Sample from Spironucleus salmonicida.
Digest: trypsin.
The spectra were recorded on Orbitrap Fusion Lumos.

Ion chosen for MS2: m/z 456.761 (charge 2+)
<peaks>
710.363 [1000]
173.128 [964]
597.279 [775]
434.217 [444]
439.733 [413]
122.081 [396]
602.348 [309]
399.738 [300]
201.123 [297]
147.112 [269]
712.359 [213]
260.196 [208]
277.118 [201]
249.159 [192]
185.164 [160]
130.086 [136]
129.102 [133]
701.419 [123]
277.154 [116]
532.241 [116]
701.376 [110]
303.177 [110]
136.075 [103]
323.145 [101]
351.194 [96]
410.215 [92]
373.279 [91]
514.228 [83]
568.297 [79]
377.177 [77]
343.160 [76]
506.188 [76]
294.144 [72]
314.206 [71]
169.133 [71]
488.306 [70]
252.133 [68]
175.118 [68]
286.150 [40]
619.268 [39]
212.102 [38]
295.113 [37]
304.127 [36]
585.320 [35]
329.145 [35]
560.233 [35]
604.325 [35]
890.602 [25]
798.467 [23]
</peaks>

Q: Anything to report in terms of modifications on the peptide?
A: No, none.

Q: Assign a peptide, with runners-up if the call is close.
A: NPVNDLLK
Reliability: 0.99

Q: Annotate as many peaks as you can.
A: y1-H2O+ = 129.102, y1-NH3+ = 130.086, y1+ = 147.112, b2+ = 212.102, y2+ = 260.196, b3-NH3+ = 294.144, y3+ = 373.279, y7++ = 399.738, y4+ = 488.306, y5-NH3+ = 585.320, y5+ = 602.348, y6+ = 701.419, y7+ = 798.467
Likely interfering peptide: SILYMAGR, 2+, precursor 455.74. Ions: y1+ = 175.118, b2+ = 201.123, y3+ = 303.177, b3+ = 314.206, y4+ = 434.217, y5+ = 597.279, y6+ = 710.363